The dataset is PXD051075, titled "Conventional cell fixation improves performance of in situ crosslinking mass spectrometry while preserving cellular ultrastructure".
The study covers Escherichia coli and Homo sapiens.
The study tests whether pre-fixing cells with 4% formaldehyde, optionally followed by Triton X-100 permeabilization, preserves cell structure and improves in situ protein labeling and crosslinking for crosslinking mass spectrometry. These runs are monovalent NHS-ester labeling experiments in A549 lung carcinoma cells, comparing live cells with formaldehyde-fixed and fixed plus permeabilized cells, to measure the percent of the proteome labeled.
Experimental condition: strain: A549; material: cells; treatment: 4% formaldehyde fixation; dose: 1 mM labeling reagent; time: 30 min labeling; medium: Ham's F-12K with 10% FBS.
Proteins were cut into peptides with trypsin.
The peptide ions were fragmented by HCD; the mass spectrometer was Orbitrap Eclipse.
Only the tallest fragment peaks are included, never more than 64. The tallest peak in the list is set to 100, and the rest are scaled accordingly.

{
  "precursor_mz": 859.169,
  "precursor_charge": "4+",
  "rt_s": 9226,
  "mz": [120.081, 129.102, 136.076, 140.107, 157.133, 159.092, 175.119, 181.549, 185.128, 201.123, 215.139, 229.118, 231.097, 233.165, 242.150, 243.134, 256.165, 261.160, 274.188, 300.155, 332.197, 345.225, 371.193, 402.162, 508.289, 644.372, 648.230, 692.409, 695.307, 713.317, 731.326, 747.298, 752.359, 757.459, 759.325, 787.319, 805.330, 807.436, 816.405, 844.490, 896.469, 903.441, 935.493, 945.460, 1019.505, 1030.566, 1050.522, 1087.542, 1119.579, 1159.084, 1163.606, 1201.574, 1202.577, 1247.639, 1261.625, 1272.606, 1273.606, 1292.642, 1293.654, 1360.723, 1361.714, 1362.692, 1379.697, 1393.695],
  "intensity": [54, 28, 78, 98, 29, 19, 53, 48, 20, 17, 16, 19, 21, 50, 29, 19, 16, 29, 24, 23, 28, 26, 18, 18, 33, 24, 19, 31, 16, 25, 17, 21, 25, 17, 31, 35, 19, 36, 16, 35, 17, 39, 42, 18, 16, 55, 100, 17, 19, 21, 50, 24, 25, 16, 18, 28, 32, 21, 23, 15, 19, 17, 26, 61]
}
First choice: GAIDAK(+56.03)VHSPSGALEEC(+57.02)YVTEIDQDK(+56.03)YAVR
Match confidence: fairly confident
Modified residues: propionylation on K6, carbamidomethylation on C17 and propionylation on K26
Matched intensity: 38%
Bond coverage: 16 of 29
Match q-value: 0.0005
Neutral mass: 3432.647 Da
Residues whose order the peaks leave open: G1-I3, D4-S9, G12-A13, E15-V19, D23-Q24
Peak assignments:
y8 1050.522
immonium Y 136.076
y11 1393.695
y1 175.119
y9 1163.606
b9 935.493
y6 807.436
y4 508.289
y5 692.409
b3 242.150
y3 345.225
y2 274.188
y20 2+ 1201.574
int(AID) 300.155
y10 iso1 1293.654
y10 1292.642
b11 1119.579
int(DAK(+56.03)) 371.193
b13 1247.639
b14 1360.723